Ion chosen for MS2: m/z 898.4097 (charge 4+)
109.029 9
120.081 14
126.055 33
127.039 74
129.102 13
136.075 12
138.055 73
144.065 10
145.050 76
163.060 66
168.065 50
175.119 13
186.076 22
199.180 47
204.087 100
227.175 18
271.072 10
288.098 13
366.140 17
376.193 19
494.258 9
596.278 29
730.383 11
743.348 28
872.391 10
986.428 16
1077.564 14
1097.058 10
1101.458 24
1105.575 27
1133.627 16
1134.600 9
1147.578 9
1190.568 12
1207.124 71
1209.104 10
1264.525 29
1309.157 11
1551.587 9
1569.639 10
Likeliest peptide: unknown
Observed mass: 3589.610 Da

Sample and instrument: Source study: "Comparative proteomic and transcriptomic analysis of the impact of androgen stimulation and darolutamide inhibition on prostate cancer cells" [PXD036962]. Taxonomy: Homo sapiens. The sample: strain: VCaP; material: prostate cancer cell line. Digestion: trypsin. The peptide ions were fragmented by HCD; the mass spectrometer was Q Exactive Plus.